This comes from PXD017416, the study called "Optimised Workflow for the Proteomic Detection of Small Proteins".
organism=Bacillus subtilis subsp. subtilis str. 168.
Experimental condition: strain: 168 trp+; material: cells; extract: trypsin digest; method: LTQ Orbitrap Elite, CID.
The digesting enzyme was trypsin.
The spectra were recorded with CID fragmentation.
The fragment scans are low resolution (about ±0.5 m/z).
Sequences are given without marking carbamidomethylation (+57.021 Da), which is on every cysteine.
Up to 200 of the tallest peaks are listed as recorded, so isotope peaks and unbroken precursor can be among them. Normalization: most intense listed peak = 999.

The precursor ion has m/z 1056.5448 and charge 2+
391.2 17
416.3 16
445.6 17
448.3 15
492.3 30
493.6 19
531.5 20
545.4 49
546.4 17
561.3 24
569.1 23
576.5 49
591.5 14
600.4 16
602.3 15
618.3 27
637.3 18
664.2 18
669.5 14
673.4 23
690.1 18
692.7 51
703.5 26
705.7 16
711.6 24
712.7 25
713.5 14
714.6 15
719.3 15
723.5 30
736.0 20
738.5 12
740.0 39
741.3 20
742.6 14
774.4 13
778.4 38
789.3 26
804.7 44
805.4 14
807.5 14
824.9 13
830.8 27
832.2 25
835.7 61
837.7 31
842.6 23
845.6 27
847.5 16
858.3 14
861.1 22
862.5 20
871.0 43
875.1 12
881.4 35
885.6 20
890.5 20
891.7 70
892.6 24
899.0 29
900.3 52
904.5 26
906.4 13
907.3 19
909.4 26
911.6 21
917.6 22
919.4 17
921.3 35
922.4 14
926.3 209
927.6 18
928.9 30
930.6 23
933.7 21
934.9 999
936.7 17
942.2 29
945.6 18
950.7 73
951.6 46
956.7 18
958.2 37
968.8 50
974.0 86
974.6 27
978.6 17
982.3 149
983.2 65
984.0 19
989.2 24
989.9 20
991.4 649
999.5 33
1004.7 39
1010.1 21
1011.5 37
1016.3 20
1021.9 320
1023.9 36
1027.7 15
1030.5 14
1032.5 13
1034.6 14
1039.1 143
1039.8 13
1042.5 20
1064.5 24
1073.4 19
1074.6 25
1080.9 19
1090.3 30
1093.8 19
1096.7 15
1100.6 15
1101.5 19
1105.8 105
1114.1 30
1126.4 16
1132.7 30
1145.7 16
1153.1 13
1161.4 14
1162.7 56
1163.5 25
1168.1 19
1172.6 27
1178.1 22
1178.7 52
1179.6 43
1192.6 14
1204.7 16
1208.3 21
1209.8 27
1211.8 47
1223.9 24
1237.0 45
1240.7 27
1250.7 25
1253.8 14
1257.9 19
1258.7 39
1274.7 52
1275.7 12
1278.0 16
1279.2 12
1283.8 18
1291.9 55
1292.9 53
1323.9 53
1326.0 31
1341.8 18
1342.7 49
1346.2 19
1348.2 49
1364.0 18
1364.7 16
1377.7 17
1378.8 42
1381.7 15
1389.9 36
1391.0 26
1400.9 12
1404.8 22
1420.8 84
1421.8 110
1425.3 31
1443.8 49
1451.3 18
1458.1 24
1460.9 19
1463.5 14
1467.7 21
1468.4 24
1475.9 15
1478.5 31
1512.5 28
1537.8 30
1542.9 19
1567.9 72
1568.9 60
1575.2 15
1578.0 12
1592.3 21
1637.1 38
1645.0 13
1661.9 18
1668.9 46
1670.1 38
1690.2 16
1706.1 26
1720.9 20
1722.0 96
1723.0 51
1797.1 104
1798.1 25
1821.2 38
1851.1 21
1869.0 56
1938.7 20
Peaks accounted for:
* 545.4 = y5
* 546.4 = y5 M+1
* 576.5 = b6
* 692.7 = y6
* 723.5 = b7
* 837.7 = b8
* 917.6 = y8-NH3
* 934.9 = y8
* 950.7 = b9
* 951.6 = b9 M+1
* 1064.5 = b10
* 1162.7 = y10
* 1163.5 = y10 M+1
* 1178.7 = b11
* 1179.6 = b11 M+1
* 1274.7 = b12-NH3
* 1275.7 = b12-NH3 M+1
* 1291.9 = b12
* 1292.9 = b12 M+1
* 1389.9 = y12
* 1391.0 = y12 M+1
* 1420.8 = b13
* 1567.9 = b14
* 1568.9 = b14 M+1
* 1668.9 = b15
* 1722.0 = y15
* 1723.0 = y15 M+1
* 1797.1 = b16
* 1798.1 = b16 M+1
* 1821.2 = y16
Assignment: GYAVGQFNLNNLEFTQAIL, 99%
Theoretical neutral mass: 2111.0688 Da | Precursor mass error: +3.0 ppm | Intensity explained: 30% | Bonds covered: 13 of 18 | Protein: Probable fructose-bisphosphate aldolase (fbaA, P13243) | Protein positions: 17-35 | Organism: Bacillus subtilis | Specificity: one end was not made by the enzyme | Residues whose order the peaks leave open: G1-A3, G5-Q6, A17-L19